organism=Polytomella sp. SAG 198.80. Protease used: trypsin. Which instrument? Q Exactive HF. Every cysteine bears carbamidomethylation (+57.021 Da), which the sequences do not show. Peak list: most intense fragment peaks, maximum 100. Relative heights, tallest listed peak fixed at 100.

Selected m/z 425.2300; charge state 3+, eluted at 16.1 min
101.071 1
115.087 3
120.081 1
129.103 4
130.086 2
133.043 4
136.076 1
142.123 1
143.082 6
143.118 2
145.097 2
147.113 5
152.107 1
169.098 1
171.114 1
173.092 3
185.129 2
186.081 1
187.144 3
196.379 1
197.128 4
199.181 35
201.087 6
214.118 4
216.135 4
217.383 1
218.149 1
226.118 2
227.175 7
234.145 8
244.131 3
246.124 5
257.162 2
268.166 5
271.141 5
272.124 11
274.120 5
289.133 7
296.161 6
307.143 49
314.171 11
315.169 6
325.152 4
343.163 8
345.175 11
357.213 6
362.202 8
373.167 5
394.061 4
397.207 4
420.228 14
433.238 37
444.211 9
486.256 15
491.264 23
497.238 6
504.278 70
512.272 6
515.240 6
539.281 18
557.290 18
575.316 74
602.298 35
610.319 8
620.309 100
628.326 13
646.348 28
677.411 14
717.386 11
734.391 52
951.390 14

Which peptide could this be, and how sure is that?
LTAAEAAAAAAQSK
P(correct): 99%

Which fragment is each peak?
101.071 (immonium Q), 115.087 (AA-CO internal), 129.103 (y1-H2O), 130.086 (y1-NH3), 143.082 (AA internal), 147.113 (y1), 173.092 (y3-NH3++), 187.144 (a2), 197.128 (b2-H2O), 201.087 (AE internal), 214.118 (AAA internal), 216.135 (y2-H2O), 234.145 (y2), 244.131 (y5-NH3++), 268.166 (b3-H2O), 271.141 (AAQ internal), 272.124 (AAE internal), 315.169 (y7-NH3++), 343.163 (AAEA internal), 345.175 (y3-NH3), 357.213 (b4), 362.202 (y3), 433.238 (y4), 486.256 (b5), 504.278 (y5), 539.281 (b6-H2O), 557.290 (b6), 575.316 (y6), 610.319 (b7-H2O), 628.326 (b7), 646.348 (y7), 717.386 (y8)

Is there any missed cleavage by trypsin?
None were missed.

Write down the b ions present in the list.
b4, b5, b6 and b7.

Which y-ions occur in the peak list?
y1, y2, y3, y4, y5, y6, y7 and y8.